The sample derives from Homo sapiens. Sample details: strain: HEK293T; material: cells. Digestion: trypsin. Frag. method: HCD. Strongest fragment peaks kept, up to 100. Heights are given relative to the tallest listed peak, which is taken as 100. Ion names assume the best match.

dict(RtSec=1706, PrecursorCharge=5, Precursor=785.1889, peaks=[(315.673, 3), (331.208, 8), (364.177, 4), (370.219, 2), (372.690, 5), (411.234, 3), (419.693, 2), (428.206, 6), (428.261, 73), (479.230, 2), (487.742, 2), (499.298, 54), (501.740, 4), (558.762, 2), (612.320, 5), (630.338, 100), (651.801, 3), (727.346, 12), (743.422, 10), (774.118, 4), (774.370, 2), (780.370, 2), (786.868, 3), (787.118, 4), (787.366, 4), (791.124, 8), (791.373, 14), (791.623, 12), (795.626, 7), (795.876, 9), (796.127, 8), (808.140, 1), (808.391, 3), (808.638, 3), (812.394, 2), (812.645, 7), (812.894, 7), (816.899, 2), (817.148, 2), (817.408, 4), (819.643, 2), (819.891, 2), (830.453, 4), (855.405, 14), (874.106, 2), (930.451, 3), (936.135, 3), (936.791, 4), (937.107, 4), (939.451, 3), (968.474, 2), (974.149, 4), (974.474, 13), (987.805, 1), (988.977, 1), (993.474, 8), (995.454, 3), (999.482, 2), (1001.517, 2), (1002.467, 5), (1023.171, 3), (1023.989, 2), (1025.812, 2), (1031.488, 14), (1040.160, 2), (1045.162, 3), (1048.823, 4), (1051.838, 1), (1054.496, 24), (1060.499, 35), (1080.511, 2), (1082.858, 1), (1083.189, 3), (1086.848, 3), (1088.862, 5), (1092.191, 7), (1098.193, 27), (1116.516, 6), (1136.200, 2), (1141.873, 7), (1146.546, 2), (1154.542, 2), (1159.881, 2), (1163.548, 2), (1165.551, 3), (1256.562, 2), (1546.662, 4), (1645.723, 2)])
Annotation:
mz,ion
331.208,y3 +VGR
428.261,y4 +P
499.298,y5 +A
630.338,y6 +M
315.673,y6++
743.422,y7 +L
830.453,y8 +S
1001.517,y10 +GN
874.106,y23+++
936.135,y24+++ +W
974.149,y25+++ +N
1023.171,y26+++ +F
370.219,b4
612.320,b7 +GGQ
727.346,b8 +D
364.177,b8++
855.405,b9 +Q
428.206,b9++
1002.467,b10 +F
501.740,b10++
1116.516,b11 +N
558.762,b11++
651.801,b12++ +W
1546.662,b14 +ED
1645.723,b15 +V
995.454,b18++ +KTD
974.474,b25+++
993.474,b26+++ +G
1031.488,b27+++ +N
1060.499,b28+++ +S
1098.193,b29+++ +L
1141.873,b30+++ +M
1165.551,b31+++ +A
411.234,y4-NH3
419.693,b9-NH3++
Rank 1: GGVRGGQDQFNWEDVKTDKQRENYLGNSLMAPVGR, probability 99%
Theoretical neutral mass: 3920.8976 Da; Matched intensity: 68%; Bond coverage: 18 of 34; Neutral mass: 3920.908 Da; Order not shown by the fragments: G1-R4, G5-Q7, E13-D14, K16-D18, K19-L25, V33-R35